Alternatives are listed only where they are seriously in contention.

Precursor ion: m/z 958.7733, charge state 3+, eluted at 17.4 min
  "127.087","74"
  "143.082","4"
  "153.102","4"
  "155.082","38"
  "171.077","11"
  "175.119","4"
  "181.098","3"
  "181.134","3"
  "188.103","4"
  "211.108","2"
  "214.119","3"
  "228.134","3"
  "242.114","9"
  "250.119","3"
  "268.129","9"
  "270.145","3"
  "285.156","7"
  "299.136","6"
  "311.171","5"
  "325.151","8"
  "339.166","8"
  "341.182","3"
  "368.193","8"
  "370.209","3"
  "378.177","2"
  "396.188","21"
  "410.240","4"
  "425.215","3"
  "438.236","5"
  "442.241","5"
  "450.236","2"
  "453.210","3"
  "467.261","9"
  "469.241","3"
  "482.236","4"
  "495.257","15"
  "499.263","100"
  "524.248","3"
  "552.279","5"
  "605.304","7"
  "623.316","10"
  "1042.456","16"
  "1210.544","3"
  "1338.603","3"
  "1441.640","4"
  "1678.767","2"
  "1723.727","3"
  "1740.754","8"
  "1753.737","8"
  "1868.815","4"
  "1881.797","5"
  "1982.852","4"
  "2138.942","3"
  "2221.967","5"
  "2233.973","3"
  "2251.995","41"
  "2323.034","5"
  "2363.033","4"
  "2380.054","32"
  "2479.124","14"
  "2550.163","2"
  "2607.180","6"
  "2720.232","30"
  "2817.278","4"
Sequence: GPP[Oxidation]GAVGAP[Oxidation]GVNGAP[Oxidation]GEAGRDGNP[Oxidation]GSDGPP[Oxidation]GR
Match probability: 65%
Neutral mass: 2873.298 Da
Fragment matches:
  "127.087","74" a2
  "143.082","4" internal-P[Oxidation]G-CO
  "153.102","4" ?
  "155.082","38" b2
  "171.077","11" internal-P[Oxidation]G
  "175.119","4" y1
  "181.098","3" ?
  "181.134","3" ?
  "188.103","4" ?
  "211.108","2" internal-PP[Oxidation]
  "214.119","3" internal-VN
  "228.134","3" internal-GAV
  "242.114","9" internal-P[Oxidation]GA
  "250.119","3" b3-H2O
  "268.129","9" b3
  "270.145","3" internal-P[Oxidation]GV
  "285.156","7" internal-GAVG
  "299.136","6" y6-NH3++
  "311.171","5" ?
  "325.151","8" b4
  "339.166","8" internal-PP[Oxidation]GA
  "341.182","3" internal-P[Oxidation]GAV
  "368.193","8" a5
  "370.209","3" ?
  "378.177","2" b5-H2O
  "396.188","21" b5
  "410.240","4" ?
  "425.215","3" y4-NH3
  "438.236","5" internal-PP[Oxidation]GAV
  "442.241","5" y4
  "450.236","2" ?
  "453.210","3" ?
  "467.261","9" a6
  "469.241","3" internal-P[Oxidation]GAVGA
  "482.236","4" y5-NH3
  "495.257","15" b6
  "499.263","100" y5
  "524.248","3" ?
  "552.279","5" b7
  "605.304","7" b8-H2O
  "623.316","10" b8
  "1042.456","16" y11
  "1210.544","3" ?
  "1338.603","3" ?
  "1441.640","4" y15
  "1678.767","2" ?
  "1723.727","3" y18-NH3
  "1740.754","8" y18
  "1753.737","8" ?
  "1868.815","4" y20
  "1881.797","5" ?
  "1982.852","4" y21
  "2138.942","3" y23
  "2221.967","5" ?
  "2233.973","3" y24-H2O
  "2251.995","41" y24
  "2323.034","5" y25
  "2363.033","4" y26-NH3
  "2380.054","32" y26
  "2479.124","14" y27
  "2550.163","2" y28
  "2607.180","6" y29
  "2720.232","30" y30
  "2817.278","4" y31

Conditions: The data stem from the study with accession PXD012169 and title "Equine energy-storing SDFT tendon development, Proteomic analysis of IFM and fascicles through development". Sample source (organism): Equus caballus. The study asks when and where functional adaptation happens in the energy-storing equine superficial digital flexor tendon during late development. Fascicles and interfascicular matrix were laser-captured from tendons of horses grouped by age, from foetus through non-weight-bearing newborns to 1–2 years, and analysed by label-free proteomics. Protein cleavage by trypsin. Instrument = Q Exactive.